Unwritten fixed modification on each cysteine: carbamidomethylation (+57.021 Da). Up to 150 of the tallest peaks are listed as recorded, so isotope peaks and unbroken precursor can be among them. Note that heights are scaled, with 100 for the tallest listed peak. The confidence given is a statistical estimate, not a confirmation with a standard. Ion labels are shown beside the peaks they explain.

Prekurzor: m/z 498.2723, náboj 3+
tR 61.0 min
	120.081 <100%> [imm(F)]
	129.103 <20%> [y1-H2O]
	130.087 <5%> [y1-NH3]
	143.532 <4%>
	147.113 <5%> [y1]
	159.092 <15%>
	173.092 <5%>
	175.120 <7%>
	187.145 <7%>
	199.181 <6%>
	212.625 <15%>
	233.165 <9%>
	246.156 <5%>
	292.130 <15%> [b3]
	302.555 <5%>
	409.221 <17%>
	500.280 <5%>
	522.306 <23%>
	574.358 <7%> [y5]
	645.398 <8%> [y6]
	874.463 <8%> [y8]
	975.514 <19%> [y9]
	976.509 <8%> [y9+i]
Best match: SGFILTNDADLAKK
P(correct): 90%
Mods: none; Chemical formula: C66H109N17O22; Precursor error: +1.2 ppm; Share of listed intensity explained: 61%; Cleavages seen: 6 of 13; Measured neutral mass: 1491.795 Da; Residues the ladder does not order: S1-F3, N7-D8, D10-K13

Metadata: In terms of species, the sample is from Microbacterium sp. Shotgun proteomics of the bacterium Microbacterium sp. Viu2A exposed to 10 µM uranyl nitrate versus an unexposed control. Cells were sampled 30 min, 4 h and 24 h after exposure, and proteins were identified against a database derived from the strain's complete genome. Conditions of this sample: strain: Viu2A. Enzymatic digestion was performed using trypsin. Analysis was carried out on Q Exactive HF.